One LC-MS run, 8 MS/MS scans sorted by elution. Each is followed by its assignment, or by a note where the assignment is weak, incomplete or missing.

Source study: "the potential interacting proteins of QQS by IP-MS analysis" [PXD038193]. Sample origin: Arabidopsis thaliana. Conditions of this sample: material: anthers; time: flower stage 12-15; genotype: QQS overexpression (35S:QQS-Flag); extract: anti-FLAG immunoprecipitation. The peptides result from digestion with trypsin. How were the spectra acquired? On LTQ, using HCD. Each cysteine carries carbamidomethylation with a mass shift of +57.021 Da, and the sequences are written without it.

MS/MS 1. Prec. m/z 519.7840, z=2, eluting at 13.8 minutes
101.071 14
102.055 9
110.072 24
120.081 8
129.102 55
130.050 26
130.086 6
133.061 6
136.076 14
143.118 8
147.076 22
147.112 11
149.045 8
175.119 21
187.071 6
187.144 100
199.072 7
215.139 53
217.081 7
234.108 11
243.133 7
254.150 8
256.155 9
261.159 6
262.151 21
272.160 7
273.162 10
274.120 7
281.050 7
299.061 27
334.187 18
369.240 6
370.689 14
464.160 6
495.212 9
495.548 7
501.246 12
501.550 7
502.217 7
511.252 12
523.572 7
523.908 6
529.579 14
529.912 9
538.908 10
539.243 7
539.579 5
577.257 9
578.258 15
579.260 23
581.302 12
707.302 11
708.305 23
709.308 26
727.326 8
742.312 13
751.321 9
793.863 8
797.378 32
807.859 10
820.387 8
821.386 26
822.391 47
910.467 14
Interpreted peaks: {"175.119": "y1 +R", "262.151": "y2 +S", "581.302": "y5 +TAF", "797.378": "y7 +TD", "910.467": "y8 +L", "120.081": "immonium F"}
Peptide: KLTDTAFSR
Reliability: good, 90%

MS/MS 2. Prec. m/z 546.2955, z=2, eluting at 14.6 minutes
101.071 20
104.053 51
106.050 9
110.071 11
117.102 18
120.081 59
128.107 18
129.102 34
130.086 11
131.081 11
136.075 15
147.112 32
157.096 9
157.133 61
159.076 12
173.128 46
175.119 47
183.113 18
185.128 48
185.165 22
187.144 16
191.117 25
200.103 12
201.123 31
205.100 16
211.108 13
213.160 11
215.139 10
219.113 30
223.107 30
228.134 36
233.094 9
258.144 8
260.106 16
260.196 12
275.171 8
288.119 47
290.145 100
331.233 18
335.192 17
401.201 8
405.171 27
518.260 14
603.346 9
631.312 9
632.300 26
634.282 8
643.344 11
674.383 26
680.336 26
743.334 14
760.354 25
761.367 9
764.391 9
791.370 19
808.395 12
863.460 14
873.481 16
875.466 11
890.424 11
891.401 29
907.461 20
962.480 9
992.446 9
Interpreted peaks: {"147.112": "y1 +K", "275.171": "y2 +Q", "603.346": "y5 +SLQ", "674.383": "y6 +A", "873.481": "y8 +AQ", "219.113": "b2 +FA", "129.102": "y1-H2O", "130.086": "y1-NH3", "258.144": "y2-NH3", "191.117": "a2", "101.071": "immonium Q", "120.081": "immonium F"}
Peptide: FAAQASLQQK
Reliability: good, 95%

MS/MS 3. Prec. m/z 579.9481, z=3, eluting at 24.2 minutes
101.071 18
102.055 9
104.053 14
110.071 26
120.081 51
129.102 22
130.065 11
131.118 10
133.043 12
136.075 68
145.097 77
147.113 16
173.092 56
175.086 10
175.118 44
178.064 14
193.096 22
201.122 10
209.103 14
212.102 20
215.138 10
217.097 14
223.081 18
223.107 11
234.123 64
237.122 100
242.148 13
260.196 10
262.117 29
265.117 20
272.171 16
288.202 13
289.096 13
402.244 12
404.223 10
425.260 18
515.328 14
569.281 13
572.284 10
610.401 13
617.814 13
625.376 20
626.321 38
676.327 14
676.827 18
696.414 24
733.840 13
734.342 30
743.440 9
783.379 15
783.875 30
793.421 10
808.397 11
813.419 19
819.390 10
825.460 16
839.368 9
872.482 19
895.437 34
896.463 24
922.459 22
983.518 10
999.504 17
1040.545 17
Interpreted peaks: {"175.118": "y1 +R", "425.260": "y3 +LH", "813.419": "y7", "999.504": "y8 +W", "676.327": "y12^2", "733.840": "y13^2 +D", "783.379": "y14^2 +V", "173.092": "b2 +TA", "145.097": "a2", "102.055": "immonium E", "110.071": "immonium H", "676.827": "y12^2 M+1"}
Peptide: TAVDSGAHWATESLHR
Reliability: good, 90%

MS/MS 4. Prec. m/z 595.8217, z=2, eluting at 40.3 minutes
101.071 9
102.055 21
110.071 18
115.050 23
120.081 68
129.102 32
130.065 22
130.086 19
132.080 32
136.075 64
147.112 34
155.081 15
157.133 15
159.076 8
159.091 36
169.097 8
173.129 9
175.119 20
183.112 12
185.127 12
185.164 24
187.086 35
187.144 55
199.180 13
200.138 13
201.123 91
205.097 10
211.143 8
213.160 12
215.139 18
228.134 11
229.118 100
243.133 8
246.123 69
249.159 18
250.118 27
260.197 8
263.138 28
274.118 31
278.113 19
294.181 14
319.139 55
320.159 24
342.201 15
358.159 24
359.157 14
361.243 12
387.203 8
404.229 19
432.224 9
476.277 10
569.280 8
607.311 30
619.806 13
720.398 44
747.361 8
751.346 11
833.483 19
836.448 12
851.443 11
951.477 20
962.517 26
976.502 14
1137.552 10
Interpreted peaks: {"147.112": "y1 +K", "260.197": "y2 +L", "361.243": "y3 +T", "476.277": "y4 +D", "607.311": "y5 +M", "720.398": "y6 +I", "833.483": "y7 +L", "962.517": "y8 +E", "229.118": "b2 +VE", "358.159": "b3 +E", "129.102": "y1-H2O", "130.086": "y1-NH3", "201.123": "a2", "102.055": "immonium E"}
Peptide: VEELIMDTLK
Reliability: firm, 99%

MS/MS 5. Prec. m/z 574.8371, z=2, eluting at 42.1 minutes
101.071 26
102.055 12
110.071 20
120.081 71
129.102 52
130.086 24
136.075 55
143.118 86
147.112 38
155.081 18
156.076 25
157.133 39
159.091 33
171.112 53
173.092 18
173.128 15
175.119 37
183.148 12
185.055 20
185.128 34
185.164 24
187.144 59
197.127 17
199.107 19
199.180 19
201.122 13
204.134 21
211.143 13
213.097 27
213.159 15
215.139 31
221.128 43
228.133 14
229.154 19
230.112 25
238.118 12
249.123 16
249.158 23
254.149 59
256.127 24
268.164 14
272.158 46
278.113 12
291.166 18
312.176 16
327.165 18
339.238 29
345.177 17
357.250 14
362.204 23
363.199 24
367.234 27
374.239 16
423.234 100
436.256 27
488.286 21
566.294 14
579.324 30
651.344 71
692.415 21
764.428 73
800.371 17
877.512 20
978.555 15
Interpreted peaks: {"147.112": "y1 +K", "374.239": "y3 +NL", "488.286": "y4 +N", "651.344": "y5 +Y", "764.428": "y6 +L", "877.512": "y7 +L", "978.555": "y8 +T", "171.112": "b2 +GL", "272.158": "b3 +T", "129.102": "y1-H2O", "130.086": "y1-NH3", "254.149": "b3-H2O", "367.234": "b4-H2O", "143.118": "a2", "136.075": "immonium Y"}
Peptide: GLTLLYNNLK
Reliability: firm, 99%

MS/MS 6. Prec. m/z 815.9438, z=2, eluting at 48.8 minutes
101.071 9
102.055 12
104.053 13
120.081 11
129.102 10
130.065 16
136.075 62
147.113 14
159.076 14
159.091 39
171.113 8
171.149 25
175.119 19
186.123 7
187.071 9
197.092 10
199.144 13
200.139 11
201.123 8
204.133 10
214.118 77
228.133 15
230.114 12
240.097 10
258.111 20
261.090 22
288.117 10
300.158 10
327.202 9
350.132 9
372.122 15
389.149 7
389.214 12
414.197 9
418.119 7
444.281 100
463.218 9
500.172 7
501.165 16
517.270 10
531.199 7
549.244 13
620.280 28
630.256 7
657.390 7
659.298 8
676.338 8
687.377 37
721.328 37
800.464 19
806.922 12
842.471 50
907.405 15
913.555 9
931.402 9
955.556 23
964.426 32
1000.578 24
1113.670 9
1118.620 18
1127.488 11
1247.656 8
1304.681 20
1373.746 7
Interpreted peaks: {"147.113": "y1 +K", "444.281": "y4 +PSL", "657.390": "y6 +NV", "842.471": "y8 +GQ", "955.556": "y9 +I", "1118.620": "y10 +Y", "1247.656": "y11 +E", "1304.681": "y12 +G", "214.118": "b2 +VN", "327.202": "b3 +L", "129.102": "y1-H2O", "197.092": "b2-NH3", "659.298": "b6-NH3", "186.123": "a2", "350.132": "GEY internal", "414.197": "NLGE internal", "463.218": "LGEY internal", "101.071": "immonium Q", "102.055": "immonium E", "136.075": "immonium Y"}
Peptide: VNLGEYIGQNVPSLK
Reliability: firm, 99%

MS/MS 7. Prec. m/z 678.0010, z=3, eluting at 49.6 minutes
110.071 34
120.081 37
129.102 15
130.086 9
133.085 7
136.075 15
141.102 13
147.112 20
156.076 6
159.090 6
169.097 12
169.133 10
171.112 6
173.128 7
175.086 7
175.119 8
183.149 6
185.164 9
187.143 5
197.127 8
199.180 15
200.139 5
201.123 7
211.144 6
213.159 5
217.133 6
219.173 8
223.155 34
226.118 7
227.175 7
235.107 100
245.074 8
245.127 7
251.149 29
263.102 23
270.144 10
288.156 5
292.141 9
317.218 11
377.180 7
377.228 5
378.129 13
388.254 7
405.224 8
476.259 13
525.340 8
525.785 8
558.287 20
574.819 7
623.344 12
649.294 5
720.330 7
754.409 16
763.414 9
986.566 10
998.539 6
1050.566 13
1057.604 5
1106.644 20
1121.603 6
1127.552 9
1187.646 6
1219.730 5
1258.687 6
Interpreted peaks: {"147.112": "y1 +K", "317.218": "y3 +GL", "388.254": "y4 +A", "1050.566": "y10", "525.785": "y10^2", "1121.603": "y11 +A", "763.414": "y15^2", "263.102": "b2 +DF", "378.129": "b3 +D", "129.102": "y1-H2O", "130.086": "y1-NH3", "986.566": "y10-CH4SO", "1057.604": "y11-CH4SO", "754.409": "y15-H2O^2", "235.107": "a2", "270.144": "APT internal", "292.141": "PGH internal", "405.224": "PGHL internal", "476.259": "PGHLA internal", "110.071": "immonium H", "120.081": "immonium F"}
Peptide: DFDEPGHLAPTGM(ox)FLAGLK
Reliability: good, 90%

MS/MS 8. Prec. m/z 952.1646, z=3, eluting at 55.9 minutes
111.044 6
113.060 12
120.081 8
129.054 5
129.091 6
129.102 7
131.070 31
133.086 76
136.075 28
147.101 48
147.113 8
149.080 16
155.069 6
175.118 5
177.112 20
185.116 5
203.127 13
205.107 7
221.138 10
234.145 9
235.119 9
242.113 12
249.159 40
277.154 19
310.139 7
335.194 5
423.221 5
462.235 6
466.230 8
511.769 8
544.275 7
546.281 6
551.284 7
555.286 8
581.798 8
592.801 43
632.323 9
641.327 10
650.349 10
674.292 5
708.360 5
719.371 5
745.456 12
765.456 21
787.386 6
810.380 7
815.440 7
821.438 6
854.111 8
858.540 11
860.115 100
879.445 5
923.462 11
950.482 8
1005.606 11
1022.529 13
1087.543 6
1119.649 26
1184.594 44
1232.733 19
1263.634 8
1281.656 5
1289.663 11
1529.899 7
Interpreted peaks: {"147.113": "y1 +K", "234.145": "y2 +S", "335.194": "y3 +T", "466.230": "y4 +M", "708.360": "y6 +LE", "821.438": "y7 +I", "950.482": "y8 +E", "1087.543": "y9 +H", "544.275": "y9^2", "1184.594": "y10 +P", "592.801": "y10^2", "1289.663": "y23^2", "860.115": "y23^3", "277.154": "b2 +YL", "129.102": "y1-H2O", "1281.656": "b11-NH3", "249.159": "a2", "310.139": "PPD internal", "423.221": "LPPD internal", "551.284": "PPDLQ internal", "650.349": "PPDLQV internal", "719.371": "PHEILE internal", "136.075": "immonium Y"}
Peptide: YLPPDLQVCLVSATLPHEILEMTSK
Reliability: tentative, 45%
Other contenders: YLPPDIQVCLVSATLPHEILEMTSK (tentative, 45%)